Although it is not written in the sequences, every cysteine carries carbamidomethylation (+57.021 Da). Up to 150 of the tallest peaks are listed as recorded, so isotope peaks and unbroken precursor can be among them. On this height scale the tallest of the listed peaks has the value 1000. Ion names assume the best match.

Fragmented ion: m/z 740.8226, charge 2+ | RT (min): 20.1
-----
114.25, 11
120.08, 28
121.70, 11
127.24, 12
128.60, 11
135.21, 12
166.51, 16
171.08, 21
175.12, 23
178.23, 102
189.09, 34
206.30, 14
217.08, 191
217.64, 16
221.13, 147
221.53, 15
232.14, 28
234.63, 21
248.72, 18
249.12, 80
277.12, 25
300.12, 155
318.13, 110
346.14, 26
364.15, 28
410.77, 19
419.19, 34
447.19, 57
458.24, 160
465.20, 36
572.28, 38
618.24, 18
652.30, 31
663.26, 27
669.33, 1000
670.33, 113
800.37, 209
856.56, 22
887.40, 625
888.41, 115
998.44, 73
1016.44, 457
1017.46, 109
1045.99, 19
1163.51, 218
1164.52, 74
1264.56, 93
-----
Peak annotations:
175.12: y1 +R
232.14: y2 +G
458.24: y4 +PE
572.28: y5 +N
669.33: y6 +P
800.37: y7 +M
887.40: y8 +S
1016.44: y9 +E
1163.51: y10 +F
1264.56: y11 +T
217.08: b2 +TD
318.13: b3 +T
465.20: b4 +F
652.30: y6-NH3
998.44: y9-H2O
300.12: b3-H2O
447.19: b4-H2O
663.26: b6-H2O
189.09: a2
221.13: int TF-CO
249.12: int TF
277.12: int FE
346.14: int DTF-H2O
364.15: int DTF
120.08: imm. F
670.33: y6 iso1
888.41: y8 iso1
1164.52: y10 iso1
Call: TDTFESMPNPEGR [secure]
PTMs: none
Molecular formula: C61H93N17O24S
Monoisotopic mass: 1479.6300 Da
Precursor mass error: +0.4 ppm
Intensity explained: 89%
Bond coverage: 10 of 12
Neutral mass: 1479.631 Da
Termini: one end was not made by the enzyme

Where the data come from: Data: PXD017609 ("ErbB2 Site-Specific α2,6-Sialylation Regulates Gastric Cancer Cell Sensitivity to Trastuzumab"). The sample is from Homo sapiens. Enzyme: trypsin. Acquisition: HCD on Orbitrap Fusion.